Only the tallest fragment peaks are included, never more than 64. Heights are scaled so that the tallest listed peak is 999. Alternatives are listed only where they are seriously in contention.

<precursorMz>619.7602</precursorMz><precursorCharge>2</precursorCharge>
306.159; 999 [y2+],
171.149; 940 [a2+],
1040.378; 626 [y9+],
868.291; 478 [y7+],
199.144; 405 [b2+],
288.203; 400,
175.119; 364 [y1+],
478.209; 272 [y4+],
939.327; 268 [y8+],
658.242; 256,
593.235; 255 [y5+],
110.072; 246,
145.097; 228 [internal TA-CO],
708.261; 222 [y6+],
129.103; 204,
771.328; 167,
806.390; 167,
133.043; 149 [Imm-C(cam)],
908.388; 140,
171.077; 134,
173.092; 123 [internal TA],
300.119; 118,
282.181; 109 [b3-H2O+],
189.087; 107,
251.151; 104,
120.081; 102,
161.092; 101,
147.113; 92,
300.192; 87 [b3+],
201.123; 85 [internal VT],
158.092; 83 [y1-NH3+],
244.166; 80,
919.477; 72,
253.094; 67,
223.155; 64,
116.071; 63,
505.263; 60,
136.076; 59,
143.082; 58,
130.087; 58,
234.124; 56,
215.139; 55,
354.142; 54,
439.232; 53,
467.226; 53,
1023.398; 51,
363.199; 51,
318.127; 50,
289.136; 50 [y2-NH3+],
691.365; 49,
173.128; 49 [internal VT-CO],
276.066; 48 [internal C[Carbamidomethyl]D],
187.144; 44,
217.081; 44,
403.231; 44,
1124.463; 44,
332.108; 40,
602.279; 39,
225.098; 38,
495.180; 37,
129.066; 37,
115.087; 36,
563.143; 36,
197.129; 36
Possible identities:
1. VVTAC[Carbamidomethyl]DDGDMR	99%
Modifications: carbamidomethylation on C5; Chemical formula: C47H79N15O20S2; Intensity explained: 60%; Cleavages seen: 8 of 10; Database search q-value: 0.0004; Precursor neutral mass: 1237.506 Da; Residues whose order the peaks leave open: G8-D9

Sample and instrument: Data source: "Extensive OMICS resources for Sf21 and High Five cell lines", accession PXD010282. Species listed for the study: Spodoptera frugiperda and Trichoplusia ni. Recorded for this sample: strain: Sf21; material: cells; extract: tryptic peptides, high pH reversed-phase prefractionated; method: MaxQuant Andromeda peak list, HCD FTMS. Digestion enzyme: trypsin. Note that fragments of known charge are reported as if singly charged.